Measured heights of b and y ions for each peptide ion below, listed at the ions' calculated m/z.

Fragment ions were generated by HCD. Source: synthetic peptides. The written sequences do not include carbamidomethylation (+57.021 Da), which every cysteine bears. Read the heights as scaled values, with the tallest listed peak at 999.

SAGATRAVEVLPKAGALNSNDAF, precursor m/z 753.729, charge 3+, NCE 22
BEGIN PEAKS
159.08[41] [b2]
166.09[399] [y1]
237.12[427] [y2]
352.15[35] [y3]
357.70[18] [b8++]
422.22[85] [b9++]
471.75[386] [b10++]
528.30[406] [b11++]
553.23[18] [y5]
602.80[101] [y12++]
667.27[28] [y6]
676.39[46] [b14++]
714.39[33] [b8]
740.42[66] [b16++]
796.96[158] [b17++]
843.43[87] [b9]
853.98[256] [b18++]
897.50[109] [b19++]
942.50[299] [b10]
954.52[131] [b20++]
1012.03[999] [b21++]
1047.55[392] [b22++]
1055.58[356] [b11]
1204.60[129] [y12]
END PEAKS

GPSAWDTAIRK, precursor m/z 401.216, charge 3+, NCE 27
BEGIN PEAKS
147.11[51] [y1]
155.08[411] [b2]
208.65[17] [y3++]
242.11[96] [b3]
244.17[61] [y4++]
294.70[294] [y5++]
303.21[110] [y2]
313.15[35] [b4]
352.21[69] [y6++]
416.30[335] [y3]
445.25[669] [y7++]
480.77[310] [y8++]
487.34[418] [y4]
499.23[24] [b5]
524.28[999] [y9++]
572.81[41] [y10++]
588.38[507] [y5]
614.26[44] [b6]
703.41[655] [y6]
889.49[260] [y7]
960.53[16] [y8]
END PEAKS

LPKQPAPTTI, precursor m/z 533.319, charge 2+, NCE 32
BEGIN PEAKS
132.10[353] [y1]
211.14[161] [b2]
233.15[999] [y2]
282.68[35] [b5++]
318.20[74] [b6++]
334.20[69] [y3]
339.24[145] [b3]
366.72[73] [b7++]
417.25[126] [b8++]
428.25[6] [y8++]
431.25[615] [y4]
467.30[454] [b4]
467.77[335] [b9++]
476.78[821] [y9++]
502.29[83] [y5]
564.35[77] [b5]
599.34[280] [y6]
635.39[671] [b6]
727.40[54] [y7]
732.44[31] [b7]
833.49[263] [b8]
855.49[249] [y8]
934.54[205] [b9]
952.55[290] [y9]
END PEAKS

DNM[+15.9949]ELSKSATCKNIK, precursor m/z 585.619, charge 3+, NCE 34
BEGIN PEAKS
147.11[601] [y1]
230.08[793] [b2]
260.20[171] [y2]
331.69[108] [y5++]
374.24[265] [y3]
377.11[408] [b3]
382.21[284] [y6++]
417.73[121] [y7++]
461.24[275] [y8++]
502.33[181] [y4]
506.16[159] [b4]
525.29[286] [y9++]
568.81[999] [y10++]
619.24[43] [b5]
625.35[823] [y11++]
662.37[351] [y5]
689.87[939] [y12++]
706.27[26] [b6]
763.39[868] [y13++]
763.41[868] [y6]
834.45[201] [y7]
921.48[356] [y8]
1049.58[45] [y9]
1136.61[42] [y10]
END PEAKS